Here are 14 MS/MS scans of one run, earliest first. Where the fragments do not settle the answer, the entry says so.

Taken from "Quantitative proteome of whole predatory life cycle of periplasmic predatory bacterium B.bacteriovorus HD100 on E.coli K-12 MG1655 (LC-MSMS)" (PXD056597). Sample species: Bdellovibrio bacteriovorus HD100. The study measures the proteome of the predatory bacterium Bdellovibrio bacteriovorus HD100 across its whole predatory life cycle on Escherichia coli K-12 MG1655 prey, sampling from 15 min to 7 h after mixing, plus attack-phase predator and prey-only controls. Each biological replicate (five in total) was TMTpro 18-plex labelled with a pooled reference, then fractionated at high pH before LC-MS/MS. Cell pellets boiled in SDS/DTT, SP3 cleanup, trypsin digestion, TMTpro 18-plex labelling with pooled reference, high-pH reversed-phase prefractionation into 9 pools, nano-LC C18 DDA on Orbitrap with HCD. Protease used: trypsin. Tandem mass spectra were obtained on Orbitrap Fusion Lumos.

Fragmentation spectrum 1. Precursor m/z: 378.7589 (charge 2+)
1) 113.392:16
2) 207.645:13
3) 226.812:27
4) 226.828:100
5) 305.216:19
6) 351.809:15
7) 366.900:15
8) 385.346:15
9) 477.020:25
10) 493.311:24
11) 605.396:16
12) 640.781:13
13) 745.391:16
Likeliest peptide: unknown
Neutral mass: 755.503 Da

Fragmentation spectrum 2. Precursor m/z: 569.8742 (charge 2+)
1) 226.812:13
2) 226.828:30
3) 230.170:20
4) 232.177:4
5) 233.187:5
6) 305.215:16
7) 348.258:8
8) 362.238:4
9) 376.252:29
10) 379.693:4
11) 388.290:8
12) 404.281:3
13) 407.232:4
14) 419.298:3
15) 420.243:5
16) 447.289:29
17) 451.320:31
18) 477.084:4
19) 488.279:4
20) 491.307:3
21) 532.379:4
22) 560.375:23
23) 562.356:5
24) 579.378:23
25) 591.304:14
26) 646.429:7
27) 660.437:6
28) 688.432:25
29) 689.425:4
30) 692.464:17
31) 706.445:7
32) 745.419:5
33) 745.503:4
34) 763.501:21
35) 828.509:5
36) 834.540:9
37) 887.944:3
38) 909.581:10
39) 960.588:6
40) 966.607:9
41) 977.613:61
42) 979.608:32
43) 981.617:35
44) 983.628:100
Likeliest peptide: none found
Neutral mass: 1137.734 Da

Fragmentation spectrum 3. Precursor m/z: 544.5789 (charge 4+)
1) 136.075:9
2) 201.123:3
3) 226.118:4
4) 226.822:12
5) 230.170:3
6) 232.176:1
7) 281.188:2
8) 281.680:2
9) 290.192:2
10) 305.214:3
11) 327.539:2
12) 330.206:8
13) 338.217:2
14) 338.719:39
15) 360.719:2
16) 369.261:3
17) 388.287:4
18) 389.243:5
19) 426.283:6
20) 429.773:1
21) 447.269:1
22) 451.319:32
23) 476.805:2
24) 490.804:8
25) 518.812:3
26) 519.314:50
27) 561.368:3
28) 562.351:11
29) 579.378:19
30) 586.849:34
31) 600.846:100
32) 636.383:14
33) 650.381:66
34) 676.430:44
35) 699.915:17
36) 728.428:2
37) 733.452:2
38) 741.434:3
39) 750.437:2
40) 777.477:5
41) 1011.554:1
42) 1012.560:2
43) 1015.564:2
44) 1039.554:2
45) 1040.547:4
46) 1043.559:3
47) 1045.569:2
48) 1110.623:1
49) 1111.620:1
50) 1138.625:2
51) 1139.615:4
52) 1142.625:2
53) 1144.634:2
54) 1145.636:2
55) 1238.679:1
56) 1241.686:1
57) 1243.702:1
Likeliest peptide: [TMTpro]-K[TMTpro]NEGYVVTPQK[TMTpro] (0.99)
Modified residues: a TMTpro tag on the N-terminus, a TMTpro tag on K1 and a TMTpro tag on K11; Share of listed intensity explained: 79%; Source protein: Lon protease (lon, Q6MH16); Residues: 593-603; Neutral mass: 2174.286 Da
What each peak is:
600.846 b5++
650.381 b6++
519.314 b4++
676.430 y3
338.719 y3++
451.319 y1
579.378 y2
699.915 b7++
562.351 y2-NH3
136.075 imm. Y
490.804 b3++
330.206 y3-NH3++
426.283 b2++
777.477 y4
389.243 y4++
226.118 internal PQ
305.214 cleaved tag
369.261 b1++
741.434 b8-H2O++
201.123 internal VT
561.368 y2-H2O
281.680 y2-NH3++
750.437 b8++
290.192 y2++
429.773 y5-H2O++

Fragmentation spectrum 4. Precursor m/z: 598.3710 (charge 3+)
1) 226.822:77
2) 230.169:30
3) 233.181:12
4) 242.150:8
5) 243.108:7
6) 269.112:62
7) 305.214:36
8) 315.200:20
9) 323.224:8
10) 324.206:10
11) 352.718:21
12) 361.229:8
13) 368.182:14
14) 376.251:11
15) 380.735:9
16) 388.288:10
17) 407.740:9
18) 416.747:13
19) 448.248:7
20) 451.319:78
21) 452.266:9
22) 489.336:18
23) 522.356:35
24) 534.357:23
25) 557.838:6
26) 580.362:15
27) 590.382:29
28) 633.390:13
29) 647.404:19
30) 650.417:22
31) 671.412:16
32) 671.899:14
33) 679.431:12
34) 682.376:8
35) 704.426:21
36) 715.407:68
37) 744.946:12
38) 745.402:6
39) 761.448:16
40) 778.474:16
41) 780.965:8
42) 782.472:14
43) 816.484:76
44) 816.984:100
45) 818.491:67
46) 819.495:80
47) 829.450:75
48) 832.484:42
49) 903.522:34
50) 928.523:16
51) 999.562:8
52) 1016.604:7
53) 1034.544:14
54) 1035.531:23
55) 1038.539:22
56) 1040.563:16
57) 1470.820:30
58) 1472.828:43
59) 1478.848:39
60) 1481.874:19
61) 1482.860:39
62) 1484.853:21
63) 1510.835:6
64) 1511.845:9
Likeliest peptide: [TMTpro]-FTEK[TMTpro]VEK[TMTpro] (0.90)
Modified residues: a TMTpro tag on the N-terminus, a TMTpro tag on K4 and a TMTpro tag on K7; Share of listed intensity explained: 11%; Neutral mass: 1792.091 Da
What each peak is:
451.319 y1
305.214 cleaved tag
671.412 y6++
580.362 y2
671.899 b6++
679.431 y3
682.376 b3
557.838 b4++

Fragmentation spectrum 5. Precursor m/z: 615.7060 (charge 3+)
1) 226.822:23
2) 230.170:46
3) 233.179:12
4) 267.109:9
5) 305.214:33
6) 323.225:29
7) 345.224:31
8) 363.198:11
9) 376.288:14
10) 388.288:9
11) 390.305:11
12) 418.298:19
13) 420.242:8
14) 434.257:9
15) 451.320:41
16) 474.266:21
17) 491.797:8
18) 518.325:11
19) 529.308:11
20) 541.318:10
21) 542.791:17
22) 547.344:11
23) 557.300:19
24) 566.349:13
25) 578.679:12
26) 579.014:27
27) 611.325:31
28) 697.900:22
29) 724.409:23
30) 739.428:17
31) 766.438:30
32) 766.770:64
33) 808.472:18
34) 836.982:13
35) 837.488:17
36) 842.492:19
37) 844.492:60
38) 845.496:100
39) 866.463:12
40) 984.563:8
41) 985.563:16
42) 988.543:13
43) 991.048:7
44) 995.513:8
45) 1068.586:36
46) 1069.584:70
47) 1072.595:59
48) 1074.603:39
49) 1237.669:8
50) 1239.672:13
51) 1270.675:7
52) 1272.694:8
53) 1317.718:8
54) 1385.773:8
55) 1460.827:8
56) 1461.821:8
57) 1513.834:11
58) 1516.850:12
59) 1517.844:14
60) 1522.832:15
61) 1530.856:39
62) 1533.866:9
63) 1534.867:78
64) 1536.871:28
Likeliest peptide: [TMTpro]-IK[TMTpro]ENWDK[TMTpro] (0.85)
Modified residues: a TMTpro tag on the N-terminus, a TMTpro tag on K2 and a TMTpro tag on K7; Share of listed intensity explained: 12%; Source protein: EcxA zinc-binding domain-containing protein (Bd3137, Q6MIL8); Residues: 792-798; Neutral mass: 1844.096 Da
What each peak is:
451.320 y1
305.214 cleaved tag
697.900 b6++
418.298 b1
566.349 y2
866.463 y4
547.344 b4++
390.305 a1
995.513 y5

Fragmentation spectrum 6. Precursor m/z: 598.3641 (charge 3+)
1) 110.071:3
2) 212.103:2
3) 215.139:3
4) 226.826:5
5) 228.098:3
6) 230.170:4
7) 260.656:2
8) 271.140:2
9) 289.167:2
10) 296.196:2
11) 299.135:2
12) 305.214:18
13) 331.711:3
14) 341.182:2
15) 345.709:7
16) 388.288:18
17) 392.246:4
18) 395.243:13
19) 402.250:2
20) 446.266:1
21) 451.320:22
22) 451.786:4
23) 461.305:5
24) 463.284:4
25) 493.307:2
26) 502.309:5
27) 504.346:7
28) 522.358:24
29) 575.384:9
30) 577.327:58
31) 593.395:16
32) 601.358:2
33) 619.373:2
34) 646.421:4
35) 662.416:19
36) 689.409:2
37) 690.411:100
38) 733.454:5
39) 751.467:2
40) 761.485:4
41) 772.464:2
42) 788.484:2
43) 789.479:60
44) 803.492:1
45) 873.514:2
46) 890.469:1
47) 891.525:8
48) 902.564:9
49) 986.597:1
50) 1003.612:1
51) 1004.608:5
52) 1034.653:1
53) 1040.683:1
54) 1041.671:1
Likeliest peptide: [TMTpro]-NSIVALHM[Oxidation]RK[TMTpro] (0.25) or [TMTpro]-NSIAVLHM[Oxidation]RK[TMTpro] (0.10)
The order of two neighbouring residues is in doubt.
Neutral mass: 1792.070 Da
What each peak is for the first candidate:
789.479 b5
451.320 y1
305.214 cleaved tag
902.564 b6
1004.608 y5
761.485 a5
110.071 imm. H
601.358 b3-H2O
619.373 b3
446.266 y4++

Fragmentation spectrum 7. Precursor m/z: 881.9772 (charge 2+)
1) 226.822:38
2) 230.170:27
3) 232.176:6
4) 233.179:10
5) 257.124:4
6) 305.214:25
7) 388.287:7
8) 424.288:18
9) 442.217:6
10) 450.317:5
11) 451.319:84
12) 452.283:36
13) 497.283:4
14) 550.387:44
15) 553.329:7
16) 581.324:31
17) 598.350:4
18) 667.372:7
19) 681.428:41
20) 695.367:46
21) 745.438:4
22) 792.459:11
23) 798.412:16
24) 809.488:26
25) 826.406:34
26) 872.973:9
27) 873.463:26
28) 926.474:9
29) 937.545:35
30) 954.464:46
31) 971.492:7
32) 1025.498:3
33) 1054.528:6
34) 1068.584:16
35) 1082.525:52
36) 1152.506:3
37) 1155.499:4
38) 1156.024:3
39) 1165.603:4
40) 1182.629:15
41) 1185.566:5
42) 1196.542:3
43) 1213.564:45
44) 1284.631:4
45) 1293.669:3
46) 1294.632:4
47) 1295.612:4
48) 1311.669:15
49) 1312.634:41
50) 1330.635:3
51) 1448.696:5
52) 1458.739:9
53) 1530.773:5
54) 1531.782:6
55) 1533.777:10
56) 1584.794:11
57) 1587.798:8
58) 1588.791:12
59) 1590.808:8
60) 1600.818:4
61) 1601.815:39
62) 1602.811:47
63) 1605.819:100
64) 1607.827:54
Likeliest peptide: [TMTpro]-FENMGAQMVK[TMTpro] (0.99)
Modified residues: a TMTpro tag on the N-terminus and a TMTpro tag on K10; Share of listed intensity explained: 63%; Source protein: Chaperonin GroEL (groEL, Q6MRI1); Residues: 65-74; Neutral mass: 1761.940 Da
What each peak is:
451.319 y1
1082.525 b7
695.367 b3
954.464 b6
1213.564 b8
550.387 y2
1312.634 b9
681.428 y3
452.283 b1
937.545 y6
826.406 b4
581.324 b2
873.463 prec-NH3++
809.488 y4
305.214 cleaved tag
424.288 a1
1068.584 y7
798.412 a4
1182.629 y8
1311.669 y9
792.459 y4-NH3
926.474 a6
872.973 prec-H2O++
667.372 a3
553.329 a2
1054.528 a7
1185.566 a8
1165.603 y8-NH3
1294.632 b9-H2O
257.124 internal GAQ
1284.631 a9
1295.612 b9-NH3
1196.542 b8-NH3
1293.669 y9-H2O

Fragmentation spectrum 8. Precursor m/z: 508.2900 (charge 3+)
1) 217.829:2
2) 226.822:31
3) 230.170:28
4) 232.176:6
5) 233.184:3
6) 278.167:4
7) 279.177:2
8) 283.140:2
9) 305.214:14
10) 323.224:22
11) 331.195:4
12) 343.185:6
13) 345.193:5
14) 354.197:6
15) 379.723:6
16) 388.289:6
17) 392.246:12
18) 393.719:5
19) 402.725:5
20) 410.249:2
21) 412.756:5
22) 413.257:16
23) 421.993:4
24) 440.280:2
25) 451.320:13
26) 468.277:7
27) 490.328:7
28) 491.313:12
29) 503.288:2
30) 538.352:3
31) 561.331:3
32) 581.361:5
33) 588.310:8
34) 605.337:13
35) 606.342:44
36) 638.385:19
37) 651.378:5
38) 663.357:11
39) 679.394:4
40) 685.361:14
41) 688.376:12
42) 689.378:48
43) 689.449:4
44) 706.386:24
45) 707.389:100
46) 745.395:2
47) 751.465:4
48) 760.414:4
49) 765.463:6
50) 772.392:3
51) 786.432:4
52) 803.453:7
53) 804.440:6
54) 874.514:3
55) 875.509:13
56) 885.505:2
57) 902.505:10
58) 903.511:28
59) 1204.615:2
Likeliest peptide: [TMTpro]-YLGLSPNALDR (0.90)
Modified residues: a TMTpro tag on the N-terminus; Share of listed intensity explained: 12%; Source protein: Uncharacterized protein (Bd0075, Q6MRK3); Residues: 959-969; Neutral mass: 1521.848 Da
What each peak is:
638.385 b3
305.214 cleaved tag
685.361 y6
588.310 y5
468.277 b1
343.185 y6++
581.361 b2
751.465 b4
772.392 y7
440.280 a1

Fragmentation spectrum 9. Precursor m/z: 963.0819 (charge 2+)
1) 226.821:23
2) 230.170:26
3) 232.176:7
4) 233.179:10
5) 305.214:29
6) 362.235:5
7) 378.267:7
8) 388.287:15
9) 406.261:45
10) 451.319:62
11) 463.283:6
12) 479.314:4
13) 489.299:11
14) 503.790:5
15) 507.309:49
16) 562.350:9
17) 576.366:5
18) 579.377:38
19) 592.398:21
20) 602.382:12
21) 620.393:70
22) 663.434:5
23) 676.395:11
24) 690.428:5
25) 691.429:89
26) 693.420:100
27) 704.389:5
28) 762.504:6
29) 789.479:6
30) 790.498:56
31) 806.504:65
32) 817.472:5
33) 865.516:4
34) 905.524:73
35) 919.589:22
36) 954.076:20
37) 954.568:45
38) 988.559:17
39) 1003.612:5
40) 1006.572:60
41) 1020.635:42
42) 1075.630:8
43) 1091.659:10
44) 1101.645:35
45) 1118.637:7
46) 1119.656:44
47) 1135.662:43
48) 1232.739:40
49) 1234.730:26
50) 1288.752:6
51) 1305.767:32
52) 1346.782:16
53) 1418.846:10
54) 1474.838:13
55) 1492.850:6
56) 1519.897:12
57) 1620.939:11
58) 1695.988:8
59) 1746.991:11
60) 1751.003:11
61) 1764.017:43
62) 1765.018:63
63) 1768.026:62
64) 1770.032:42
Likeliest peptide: [TMTpro]-TTIAVDTIINQK[TMTpro] (0.99)
Modified residues: a TMTpro tag on the N-terminus and a TMTpro tag on K12; Share of listed intensity explained: 76%; Source protein: ATP synthase subunit alpha (atpA, Q6MGM5); Residues: 178-189; Neutral mass: 1924.149 Da
What each peak is:
693.420 y3
691.429 b4
905.524 b6
620.393 b3
806.504 y4
451.319 y1
1006.572 b7
790.498 b5
507.309 b2
406.261 b1
954.568 prec-NH3++
1119.656 b8
1135.662 y7
1020.635 y6
1232.739 b9
579.377 y2
1101.645 b8-H2O
1305.767 y9
305.214 cleaved tag
1234.730 y8
919.589 y5
592.398 a3
954.076 prec-H2O++
988.559 b7-H2O
1346.782 b10
1474.838 b11
602.382 b3-H2O
1519.897 y11
489.299 b2-H2O
676.395 y3-NH3
1091.659 a8
1418.846 y10
562.350 y2-NH3
1118.637 y7-NH3
378.267 a1
762.504 a5
789.479 y4-NH3
663.434 a4
1003.612 y6-NH3
479.314 a2

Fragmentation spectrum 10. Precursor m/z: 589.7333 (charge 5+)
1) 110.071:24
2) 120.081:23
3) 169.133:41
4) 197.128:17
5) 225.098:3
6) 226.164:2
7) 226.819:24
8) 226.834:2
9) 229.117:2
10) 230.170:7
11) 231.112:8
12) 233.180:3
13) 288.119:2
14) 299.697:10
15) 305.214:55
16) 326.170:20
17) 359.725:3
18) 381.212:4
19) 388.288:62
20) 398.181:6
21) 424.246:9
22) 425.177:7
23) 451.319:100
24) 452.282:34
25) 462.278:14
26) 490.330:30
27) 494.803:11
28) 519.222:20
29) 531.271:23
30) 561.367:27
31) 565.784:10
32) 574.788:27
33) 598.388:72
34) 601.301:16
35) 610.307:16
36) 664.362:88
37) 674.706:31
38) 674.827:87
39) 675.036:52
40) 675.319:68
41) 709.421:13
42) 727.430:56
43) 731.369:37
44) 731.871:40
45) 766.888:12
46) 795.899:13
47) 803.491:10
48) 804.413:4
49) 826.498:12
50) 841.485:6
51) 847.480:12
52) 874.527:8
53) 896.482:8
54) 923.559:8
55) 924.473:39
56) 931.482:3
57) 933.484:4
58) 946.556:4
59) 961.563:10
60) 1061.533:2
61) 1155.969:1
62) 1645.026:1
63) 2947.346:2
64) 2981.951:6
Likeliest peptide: [TMTpro]-FPDPYHSAELAGK[TMTpro]PVEFK[TMTpro] (0.99)
Modified residues: a TMTpro tag on the N-terminus, a TMTpro tag on K13 and a TMTpro tag on K18; Share of listed intensity explained: 78%; Source protein: Trigger factor (tig, Q6MH01); Residues: 219-236; Neutral mass: 2943.630 Da
What each peak is:
451.319 y1
664.362 b3
674.827 b9++
598.388 y2
727.430 y3
305.214 cleaved tag
675.036 b13+++ isotope
169.133 internal PV-CO
731.871 b10++ isotope
924.473 b5
731.369 b10++
452.282 b1
674.706 b13+++
490.330 internal GK[TMTpro]
561.367 internal AGK[TMTpro]
574.788 b7++
110.071 imm. H
531.271 b6++
120.081 imm. F
326.170 internal PVE
197.128 internal PV
610.307 b8++
601.301 b8-H2O++
462.278 y5++
709.421 y3-H2O
766.888 b11++
826.498 y4
299.697 y2++
565.784 b7-H2O++
896.482 a5
923.559 y5
425.177 internal HSAE
398.181 internal PYH
225.098 internal HS
229.117 internal VE
1061.533 b6
226.164 y1++
288.119 internal SAE

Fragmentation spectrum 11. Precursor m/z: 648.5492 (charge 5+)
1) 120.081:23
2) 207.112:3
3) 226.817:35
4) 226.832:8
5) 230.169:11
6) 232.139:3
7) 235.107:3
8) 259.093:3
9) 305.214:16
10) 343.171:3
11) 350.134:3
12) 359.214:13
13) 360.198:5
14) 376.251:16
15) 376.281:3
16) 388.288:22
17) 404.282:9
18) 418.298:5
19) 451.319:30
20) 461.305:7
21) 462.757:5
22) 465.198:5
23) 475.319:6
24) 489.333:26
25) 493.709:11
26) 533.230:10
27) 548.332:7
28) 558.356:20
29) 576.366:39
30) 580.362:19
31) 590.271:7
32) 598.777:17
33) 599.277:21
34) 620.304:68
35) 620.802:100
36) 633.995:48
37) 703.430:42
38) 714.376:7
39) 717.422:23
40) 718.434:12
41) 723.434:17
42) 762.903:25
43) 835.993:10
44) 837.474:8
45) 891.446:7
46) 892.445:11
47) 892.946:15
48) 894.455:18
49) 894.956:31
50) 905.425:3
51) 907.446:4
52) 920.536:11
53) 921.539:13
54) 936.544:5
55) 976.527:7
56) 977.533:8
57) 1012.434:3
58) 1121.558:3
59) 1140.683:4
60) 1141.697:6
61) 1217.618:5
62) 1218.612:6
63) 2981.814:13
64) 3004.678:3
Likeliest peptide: [TMTpro]-ALSFNSQDK[TMTpro]DPTSFDFLHEK[TMTpro] (0.99)
Modified residues: a TMTpro tag on the N-terminus, a TMTpro tag on K9 and a TMTpro tag on K20; Share of listed intensity explained: 30%; Source protein: SAM-dependent methyltransferase (Bd3292, Q6MI77); Residues: 65-84; Neutral mass: 3237.710 Da
What each peak is:
576.366 b3
451.319 y1
489.333 b2
762.903 y10++
120.081 imm. F
717.422 y3
558.356 b3-H2O
580.362 y2
723.434 b4
305.214 cleaved tag
376.251 b1
359.214 y3++
837.474 b5
714.376 y9++
350.134 internal SFD

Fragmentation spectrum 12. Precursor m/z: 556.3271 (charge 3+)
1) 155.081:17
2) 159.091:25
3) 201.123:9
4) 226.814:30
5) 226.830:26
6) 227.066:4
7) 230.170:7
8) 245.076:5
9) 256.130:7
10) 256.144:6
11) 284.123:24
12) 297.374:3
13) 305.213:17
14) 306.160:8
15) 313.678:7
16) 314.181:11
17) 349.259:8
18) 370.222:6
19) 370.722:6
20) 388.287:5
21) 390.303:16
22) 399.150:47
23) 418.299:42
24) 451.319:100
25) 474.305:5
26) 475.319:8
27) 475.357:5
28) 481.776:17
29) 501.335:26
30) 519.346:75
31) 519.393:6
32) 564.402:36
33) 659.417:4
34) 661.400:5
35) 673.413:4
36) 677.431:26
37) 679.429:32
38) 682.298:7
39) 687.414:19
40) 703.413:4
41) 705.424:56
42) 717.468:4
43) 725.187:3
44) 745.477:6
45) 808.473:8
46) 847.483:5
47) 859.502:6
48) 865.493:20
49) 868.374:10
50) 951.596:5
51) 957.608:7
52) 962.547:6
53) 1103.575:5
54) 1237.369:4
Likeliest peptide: [TMTpro]-LTWPGEDLK[TMTpro] (0.99)
Modified residues: a TMTpro tag on the N-terminus and a TMTpro tag on K9; Share of listed intensity explained: 74%; Source protein: Fibrinogen C-terminal domain-containing protein (Bd2581, Q6MK33); Residues: 174-182; Neutral mass: 1665.959 Da
What each peak is:
451.319 y1
519.346 b2
705.424 b3
399.150 internal PGED
418.299 b1
564.402 y2
679.429 y3
677.431 a3
501.335 b2-H2O
159.091 imm. W
284.123 internal PGE
865.493 y5
687.414 b3-H2O
481.776 y6++
155.081 internal PG
305.213 cleaved tag
390.303 a1
808.473 y4
859.502 b5
962.547 y6
245.076 internal ED
1103.575 b7
847.483 y5-H2O
227.066 internal ED-H2O

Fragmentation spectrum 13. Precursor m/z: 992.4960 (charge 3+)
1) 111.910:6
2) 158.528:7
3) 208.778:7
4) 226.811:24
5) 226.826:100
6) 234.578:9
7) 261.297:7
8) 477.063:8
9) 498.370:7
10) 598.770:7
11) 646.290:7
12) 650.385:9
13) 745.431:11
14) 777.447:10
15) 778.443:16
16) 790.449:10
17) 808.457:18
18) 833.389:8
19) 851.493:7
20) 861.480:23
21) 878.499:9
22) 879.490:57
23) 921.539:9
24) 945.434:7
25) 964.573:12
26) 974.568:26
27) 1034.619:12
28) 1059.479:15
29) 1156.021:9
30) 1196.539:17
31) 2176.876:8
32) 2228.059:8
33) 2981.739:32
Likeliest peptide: [TMTpro]-MTIGTILM[Oxidation]EPMQIHNIGENNNER (0.85)
Modified residues: a TMTpro tag on the N-terminus and oxidation on M8; Share of listed intensity explained: 23%; Source protein: ABC-type dipeptide transport system, ATPase component (dppD, Q6MNM5); Residues: 409-431; Neutral mass: 2974.466 Da
What each peak is:
808.457 b5
1196.539 y10
1059.479 y9
1034.619 b7
790.449 b5-H2O
650.385 b3
921.539 b6
833.389 y14++
945.434 y8
646.290 y5
598.770 y10++

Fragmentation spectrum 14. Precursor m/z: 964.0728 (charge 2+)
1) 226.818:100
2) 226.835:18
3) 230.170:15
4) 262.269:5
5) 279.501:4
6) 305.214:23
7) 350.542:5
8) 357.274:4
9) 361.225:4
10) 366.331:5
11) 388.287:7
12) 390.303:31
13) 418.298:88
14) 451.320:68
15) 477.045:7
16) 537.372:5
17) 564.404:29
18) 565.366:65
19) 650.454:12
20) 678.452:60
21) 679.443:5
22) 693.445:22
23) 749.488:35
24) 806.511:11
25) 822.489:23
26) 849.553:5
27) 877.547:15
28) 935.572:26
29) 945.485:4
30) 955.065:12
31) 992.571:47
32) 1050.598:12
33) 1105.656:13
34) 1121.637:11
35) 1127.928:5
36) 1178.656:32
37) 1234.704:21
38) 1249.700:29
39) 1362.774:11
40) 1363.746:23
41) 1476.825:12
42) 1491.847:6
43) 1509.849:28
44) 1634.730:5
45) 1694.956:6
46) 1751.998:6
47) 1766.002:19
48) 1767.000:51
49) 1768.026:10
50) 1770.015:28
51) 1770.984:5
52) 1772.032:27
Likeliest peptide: [TMTpro]-IFIAGADIEEIK[TMTpro] (0.99)
Modified residues: a TMTpro tag on the N-terminus and a TMTpro tag on K12; Share of listed intensity explained: 69%; Source protein: enoyl-CoA hydratase (Bd1836, Q6MM12); Residues: 62-73; Neutral mass: 1926.131 Da
What each peak is:
418.298 b1
451.320 y1
565.366 b2
678.452 b3
992.571 b7
749.488 b4
1178.656 y8
390.303 a1
1249.700 y9
564.404 y2
1509.849 y11
935.572 y5
1363.746 b10
305.214 cleaved tag
822.489 y4
693.445 y3
1234.704 b9
877.547 b6
1105.656 b8
650.454 a3
955.065 prec-H2O++
1476.825 b11
1050.598 y6
1121.637 y7
1362.774 y10
806.511 b5
1491.847 y11-H2O
849.553 a6
537.372 a2